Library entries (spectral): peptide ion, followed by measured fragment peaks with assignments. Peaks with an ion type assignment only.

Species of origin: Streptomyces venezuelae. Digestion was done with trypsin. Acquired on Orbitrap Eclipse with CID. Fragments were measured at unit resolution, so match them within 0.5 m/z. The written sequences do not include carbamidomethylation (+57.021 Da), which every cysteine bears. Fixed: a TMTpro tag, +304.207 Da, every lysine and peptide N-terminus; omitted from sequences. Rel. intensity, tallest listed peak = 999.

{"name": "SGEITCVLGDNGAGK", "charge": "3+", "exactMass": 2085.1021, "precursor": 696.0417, "msms": [[375.8, 25, "y5²⁺"], [451.4, 185, "y1"], [461.8, 78, "y7²⁺"], [490.5, 31, "y2-H2O"], [508.4, 999, "y2"], [509.5, 101, "y2 13C"], [518.3, 100, "y8²⁺"], [526.3, 374, "b7²⁺"], [567.9, 22, "y9²⁺"], [578.4, 87, "b3"], [579.4, 164, "y3"], [582.9, 515, "b8²⁺"], [611.4, 177, "b9²⁺"], [636.5, 221, "y4"], [637.4, 28, "y4 13C"], [663.5, 29, "a4"], [669.0, 44, "b10²⁺"], [716.9, 38, "b11-H2O²⁺"], [725.9, 156, "b11²⁺"], [733.5, 30, "y5-NH3"], [750.6, 87, "y5"], [754.5, 790, "b12²⁺"], [781.3, 346, "b13-H2O²⁺"], [790.0, 866, "b13²⁺"], [792.5, 69, "b5"], [818.5, 190, "b14²⁺"], [865.6, 61, "y6"], [904.5, 46, "y7-H2O"], [905.6, 112, "y7-NH3"], [922.6, 193, "y7"], [923.6, 20, "y7 13C"], [952.5, 66, "b6"], [1035.6, 58, "y8"], [1051.7, 218, "b7"], [1052.7, 23, "b7 13C"], [1164.7, 240, "b8"], [1165.7, 29, "b8 13C"], [1221.7, 32, "b9"], [1336.8, 54, "b10"]]}
Assignment confidence: high, 99%

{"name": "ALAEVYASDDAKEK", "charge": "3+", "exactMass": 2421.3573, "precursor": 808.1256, "msms": [[451.4, 265, "y1"], [489.4, 69, "b2"], [542.5, 647, "y4²⁺ or b3-H2O"], [560.3, 112, "b3"], [580.6, 73, "y2"], [599.8, 999, "y5²⁺"], [621.8, 122, "y11³⁺"], [657.4, 272, "y6²⁺"], [689.4, 138, "b4"], [700.9, 163, "y7²⁺"], [736.4, 178, "y8²⁺"], [788.6, 189, "b5"], [818.1, 104, "y9²⁺"], [922.1, 120, "b12²⁺"], [932.1, 91, "y11²⁺"], [951.6, 73, "b6"], [967.5, 157, "y12²⁺"], [986.7, 187, "b13²⁺"], [1022.6, 211, "b7"], [1109.7, 115, "b8"], [1224.7, 422, "b9"], [1225.7, 64, "b9 13C"], [1313.9, 98, "y6"], [1339.8, 253, "b10"]]}
Assignment confidence: high, 99%

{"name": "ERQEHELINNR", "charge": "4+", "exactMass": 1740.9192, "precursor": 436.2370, "msms": [[289.2, 67, "y2"], [315.3, 37, "y5²⁺"], [329.0, 193, "b5³⁺"], [372.0, 970, "b6³⁺"], [379.9, 23, "y6²⁺"], [403.4, 720, "y3"], [404.3, 87, "y3 13C"], [409.7, 840, "b7³⁺"], [424.4, 127, "b4²⁺"], [492.9, 993, "b5²⁺"], [499.3, 29, "y4-NH3"], [516.4, 648, "y4"], [517.4, 140, "y4 13C"], [557.4, 999, "b6²⁺"], [614.0, 743, "b7²⁺"], [629.4, 239, "y5"], [630.4, 66, "y5 13C"], [670.4, 28, "b8²⁺"], [758.5, 42, "y6"]]}
Assignment confidence: high, 99%

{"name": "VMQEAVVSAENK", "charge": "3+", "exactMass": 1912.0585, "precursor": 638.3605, "msms": [[426.8, 67, "y5²⁺"], [432.3, 170, "b5²⁺"], [451.4, 277, "y1"], [467.3, 29, "y6-H2O²⁺"], [476.3, 106, "y6²⁺"], [481.8, 645, "b6²⁺"], [522.3, 20, "b7-H2O²⁺"], [531.4, 854, "b7²⁺"], [548.4, 89, "y2-NH3"], [565.6, 813, "y2"], [566.4, 53, "y2 13C"], [574.9, 367, "b8²⁺"], [601.4, 999, "b9-H2O²⁺"], [610.4, 120, "b9²⁺"], [675.0, 347, "b10²⁺"], [677.4, 128, "y3-NH3"], [694.4, 376, "y3"], [695.3, 51, "y3 13C"], [732.1, 113, "b11²⁺"], [748.5, 36, "y4-NH3"], [765.5, 135, "y4"], [834.5, 56, "y5-H2O"], [835.6, 96, "y5-NH3 or a5"], [852.5, 188, "y5"], [853.5, 20, "y5 13C"], [863.6, 70, "b5"], [951.7, 51, "y6"], [962.6, 191, "b6"], [963.6, 31, "b6 13C"], [1061.7, 228, "b7"], [1062.7, 38, "b7 13C"], [1148.7, 22, "b8"]]}
Assignment confidence: high, 99%

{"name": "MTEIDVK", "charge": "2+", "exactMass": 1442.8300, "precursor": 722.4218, "msms": [[408.3, 44, "a1"], [436.3, 303, "b1"], [451.3, 311, "y1"], [537.4, 85, "b2"], [550.4, 970, "y2"], [665.5, 242, "y3"], [666.4, 256, "b3"], [713.4, 307, "prec-H2O²⁺"], [778.5, 175, "y4"], [779.5, 267, "b4"], [876.5, 24, "b5-H2O"], [894.5, 999, "b5"], [895.4, 95, "b5 13C"], [907.7, 84, "y5"], [993.7, 313, "b6"], [994.7, 21, "b6 13C"], [1008.7, 403, "y6"]]}
Assignment confidence: high, 99%